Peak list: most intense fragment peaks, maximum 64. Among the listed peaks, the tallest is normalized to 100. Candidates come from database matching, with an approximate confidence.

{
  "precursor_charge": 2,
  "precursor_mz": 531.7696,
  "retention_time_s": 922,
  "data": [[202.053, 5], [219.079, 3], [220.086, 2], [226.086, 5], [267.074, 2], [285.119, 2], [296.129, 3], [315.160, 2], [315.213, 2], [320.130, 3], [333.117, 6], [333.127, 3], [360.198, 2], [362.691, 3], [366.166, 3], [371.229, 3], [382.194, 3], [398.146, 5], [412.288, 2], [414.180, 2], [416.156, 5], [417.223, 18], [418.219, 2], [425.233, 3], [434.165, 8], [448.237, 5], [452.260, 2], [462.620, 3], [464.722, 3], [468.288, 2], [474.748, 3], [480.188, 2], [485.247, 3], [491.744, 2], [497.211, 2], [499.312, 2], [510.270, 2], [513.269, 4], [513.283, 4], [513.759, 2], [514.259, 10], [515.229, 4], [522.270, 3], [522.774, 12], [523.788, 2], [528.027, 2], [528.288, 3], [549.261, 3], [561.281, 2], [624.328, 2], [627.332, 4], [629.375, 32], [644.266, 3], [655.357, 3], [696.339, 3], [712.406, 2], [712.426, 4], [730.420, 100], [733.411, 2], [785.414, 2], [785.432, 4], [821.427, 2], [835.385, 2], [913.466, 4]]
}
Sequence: GGW[+31.9898]TVIQNR (confidence 90%)
Elemental formula: C45H71N15O15
Precursor error: -0.7 ppm
Matched intensity: 55%
Backbone bonds with an ion: 4 of 8
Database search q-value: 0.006
Protein match: Fibrinogen beta chain (FGB, P02676)
Species: Bos taurus
Interpreted peaks: b3 = 333.117 | b4-H2O = 416.156 | y3 = 417.223 | b4 = 434.165 | y7++ = 474.748 | y4-NH3 = 513.283 | b5-H2O = 515.229 | precursor-H2O++ = 522.774 | y5 = 629.375 | y6-H2O = 712.406 | y6 = 730.420

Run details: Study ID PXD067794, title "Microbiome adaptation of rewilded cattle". Sample: Bos taurus. Sample details: material: feces; setting: rewilded free-ranging herd, forest and coastal foraging; extract: microbial cell protein, in-gel tryptic digest. Proteolytic enzyme: trypsin. Instrument for these spectra: timsTOF Pro.